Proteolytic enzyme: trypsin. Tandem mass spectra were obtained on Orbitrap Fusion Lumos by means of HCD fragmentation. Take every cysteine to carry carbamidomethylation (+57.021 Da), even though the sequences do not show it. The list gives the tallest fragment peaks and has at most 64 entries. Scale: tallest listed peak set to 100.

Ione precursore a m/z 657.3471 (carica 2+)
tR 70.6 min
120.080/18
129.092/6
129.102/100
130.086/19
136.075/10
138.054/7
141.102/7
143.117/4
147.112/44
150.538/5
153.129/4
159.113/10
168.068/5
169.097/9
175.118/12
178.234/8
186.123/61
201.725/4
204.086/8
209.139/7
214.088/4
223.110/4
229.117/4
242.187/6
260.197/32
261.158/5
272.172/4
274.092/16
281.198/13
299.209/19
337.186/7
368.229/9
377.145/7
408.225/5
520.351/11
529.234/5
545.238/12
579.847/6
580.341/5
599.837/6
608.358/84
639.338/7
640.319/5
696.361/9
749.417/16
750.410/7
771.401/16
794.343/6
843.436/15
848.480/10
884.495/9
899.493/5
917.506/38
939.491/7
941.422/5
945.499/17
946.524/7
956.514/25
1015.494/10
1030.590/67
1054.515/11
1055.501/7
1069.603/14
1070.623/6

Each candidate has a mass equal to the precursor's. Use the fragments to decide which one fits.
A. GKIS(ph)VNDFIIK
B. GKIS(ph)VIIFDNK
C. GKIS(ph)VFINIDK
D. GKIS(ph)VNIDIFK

A, peptide GKIS(ph)VNDFIIK.

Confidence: 99%
Interpreted peaks:
120.080: imm. F
129.102: y1-H2O
130.086: y1-NH3
147.112: y1
169.097: b2-NH3
186.123: b2
242.187: y2-H2O
260.197: y2
261.158: internal FI
281.198: b3-H2O
299.209: b3
368.229: b4-H3PO4
377.145: internal NDF
520.351: y4
579.847: y10-H3PO4++
608.358: precursor-H3PO4++
696.361: b7-H3PO4
749.417: y6
794.343: b7
843.436: b8-H3PO4
848.480: y7
917.506: y8-H3PO4
941.422: b8
956.514: b9-H3PO4
1015.494: y8
1030.590: y9-H3PO4
1054.515: b9
1069.603: b10-H3PO4